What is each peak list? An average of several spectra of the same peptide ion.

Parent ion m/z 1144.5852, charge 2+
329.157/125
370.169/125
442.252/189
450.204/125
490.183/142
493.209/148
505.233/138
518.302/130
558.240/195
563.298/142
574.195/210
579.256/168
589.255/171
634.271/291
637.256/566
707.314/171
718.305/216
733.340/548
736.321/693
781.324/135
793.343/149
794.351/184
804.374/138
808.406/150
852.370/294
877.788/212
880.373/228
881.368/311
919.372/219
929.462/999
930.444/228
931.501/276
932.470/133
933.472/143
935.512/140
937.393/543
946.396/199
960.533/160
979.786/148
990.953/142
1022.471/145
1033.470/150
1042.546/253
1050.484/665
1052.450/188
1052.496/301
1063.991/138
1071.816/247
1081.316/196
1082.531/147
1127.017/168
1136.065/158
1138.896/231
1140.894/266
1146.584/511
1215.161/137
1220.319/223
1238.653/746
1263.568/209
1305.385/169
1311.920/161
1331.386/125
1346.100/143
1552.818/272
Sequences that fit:
#1 SAEMAFVGSGLPVLPVVEWDGK	0.99
Intensity explained: 48%
Backbone bonds with an ion: 13 of 21
Order not shown by the fragments: S1-M4, P12-V13, P15-V16, W19-K22
Peak assignments: 490.183 b5 | 505.233 y4 | 634.271 y5 | 637.256 b6 | 718.305 b7-H2O | 733.340 y6 | 736.321 b7 | 793.343 b8 | 852.370 a9 | 880.373 b9 | 919.372 b10-H2O | 929.462 y8 | 935.512 y18^2 | 937.393 b10 | 1022.471 a11 | 1042.546 y9 | 1050.484 b11 | 1136.065 p-NH3^2 | 1238.653 y11 | 1552.818 y15

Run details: The sample material stems from Zea mays. Fragmentation = CID.